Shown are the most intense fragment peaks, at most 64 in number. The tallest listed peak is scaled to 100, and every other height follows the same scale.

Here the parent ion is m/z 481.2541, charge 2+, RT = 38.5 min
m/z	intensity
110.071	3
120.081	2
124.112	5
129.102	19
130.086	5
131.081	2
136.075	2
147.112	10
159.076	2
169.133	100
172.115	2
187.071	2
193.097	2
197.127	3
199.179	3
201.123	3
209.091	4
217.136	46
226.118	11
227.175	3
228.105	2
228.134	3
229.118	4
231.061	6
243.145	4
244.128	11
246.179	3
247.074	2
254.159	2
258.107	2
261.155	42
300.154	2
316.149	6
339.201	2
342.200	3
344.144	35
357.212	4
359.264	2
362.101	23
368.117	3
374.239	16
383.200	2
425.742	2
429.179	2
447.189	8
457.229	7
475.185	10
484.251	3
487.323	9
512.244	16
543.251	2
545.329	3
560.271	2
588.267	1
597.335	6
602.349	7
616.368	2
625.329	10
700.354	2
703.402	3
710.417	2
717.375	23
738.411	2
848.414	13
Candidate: LMDDLLNK - secure
PTMs: none; Molecular formula: C41H72N10O14S; Precursor mass error: -1.4 ppm; Explained intensity: 56%; Neutral mass: 960.494 Da
Peak assignments: a2 = 217.136 | y2 = 261.155 | internal DDL = 344.144 | internal MDD = 362.101 | y6 = 717.375 | y1-18 = 129.102 | y3 = 374.239 | y7 = 848.414 | y2-17 = 244.128 | y1 = 147.112 | b4 = 475.185 | y4 = 487.323 | a4 = 447.189 | internal DDLL = 457.229 | y5 = 602.349 | y1-17 = 130.086 | y2-18 = 243.145 | y3-17 = 357.212 | internal DLL = 342.200 | a5 = 560.271 | y6-17 = 700.354 | b5 = 588.267
Likely also present: RPEELLSAGQLVK (3+, m/z 480.61): y2 = 246.179 | b2 = 254.159 | y3 = 359.264 | b3 = 383.200 | b4 = 512.244 | b5 = 625.329 | b6 = 738.411

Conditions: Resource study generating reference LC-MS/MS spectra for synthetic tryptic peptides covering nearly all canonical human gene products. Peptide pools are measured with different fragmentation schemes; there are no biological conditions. Sample details: run type: standard. Fragmentation: HCD. Source: synthetic peptides.